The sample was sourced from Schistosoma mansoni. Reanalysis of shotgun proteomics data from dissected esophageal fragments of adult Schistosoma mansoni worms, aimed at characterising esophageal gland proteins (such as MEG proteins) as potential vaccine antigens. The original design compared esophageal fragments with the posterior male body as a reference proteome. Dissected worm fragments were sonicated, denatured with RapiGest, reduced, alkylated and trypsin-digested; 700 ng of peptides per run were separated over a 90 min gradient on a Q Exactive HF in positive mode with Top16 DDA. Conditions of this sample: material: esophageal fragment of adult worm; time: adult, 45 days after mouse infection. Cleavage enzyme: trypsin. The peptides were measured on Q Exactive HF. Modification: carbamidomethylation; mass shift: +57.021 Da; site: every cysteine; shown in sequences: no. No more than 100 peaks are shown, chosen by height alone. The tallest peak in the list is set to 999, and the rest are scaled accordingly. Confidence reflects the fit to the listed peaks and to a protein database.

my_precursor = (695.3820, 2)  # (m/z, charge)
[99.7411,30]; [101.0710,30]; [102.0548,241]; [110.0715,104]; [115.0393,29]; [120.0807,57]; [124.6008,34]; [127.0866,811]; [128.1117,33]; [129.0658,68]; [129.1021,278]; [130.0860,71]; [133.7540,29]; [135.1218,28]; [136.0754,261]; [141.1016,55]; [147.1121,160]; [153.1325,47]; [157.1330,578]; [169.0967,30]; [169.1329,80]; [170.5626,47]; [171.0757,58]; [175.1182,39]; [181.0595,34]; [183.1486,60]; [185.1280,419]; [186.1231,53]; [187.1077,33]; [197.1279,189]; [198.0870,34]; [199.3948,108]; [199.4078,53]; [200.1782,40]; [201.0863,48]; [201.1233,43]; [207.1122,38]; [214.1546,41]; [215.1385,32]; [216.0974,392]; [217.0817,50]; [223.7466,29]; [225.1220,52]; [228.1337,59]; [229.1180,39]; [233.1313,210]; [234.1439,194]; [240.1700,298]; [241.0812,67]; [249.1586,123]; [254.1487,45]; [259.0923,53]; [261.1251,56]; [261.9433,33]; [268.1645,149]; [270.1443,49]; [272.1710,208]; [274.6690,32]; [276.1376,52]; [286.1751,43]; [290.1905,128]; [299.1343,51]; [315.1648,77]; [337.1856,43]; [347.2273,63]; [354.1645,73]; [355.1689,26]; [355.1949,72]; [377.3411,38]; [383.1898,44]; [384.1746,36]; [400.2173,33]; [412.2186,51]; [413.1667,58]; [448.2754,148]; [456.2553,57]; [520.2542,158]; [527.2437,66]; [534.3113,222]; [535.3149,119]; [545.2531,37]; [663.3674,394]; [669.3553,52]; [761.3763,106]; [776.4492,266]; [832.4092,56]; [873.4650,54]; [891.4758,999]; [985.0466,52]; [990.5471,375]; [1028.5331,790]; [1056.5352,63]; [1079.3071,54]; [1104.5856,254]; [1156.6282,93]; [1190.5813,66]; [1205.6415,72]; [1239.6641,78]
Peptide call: ALTNVDLSQTISK - 99%
Chemical formula: C59H104N16O22 | Calculated mass: 1388.7511 Da | Error: -1.2 ppm | Intensity explained: 40% | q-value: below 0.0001 | Species: Schistosoma mansoni | Measured neutral mass: 1388.749 Da
What each peak is: y1 at 147.1121 | y2 at 234.1439 | y3 at 347.2273 | y4 at 448.2754 | y6 at 663.3674 | y7 at 776.4492 | y8 at 891.4758 | y9 at 990.5471 | y10 at 1104.5856 | y11 at 1205.6415 | b2 at 185.1280 | b3 at 286.1751 | b4 at 400.2173 | b11 at 1156.6282 | y1-H2O at 129.1021 | y1-NH3 at 130.0860 | y8-H2O at 873.4650 | b3-H2O at 268.1645 | b4-NH3 at 383.1898 | a2 at 157.1330 | TNV internal at 315.1648 | Q immonium at 101.0710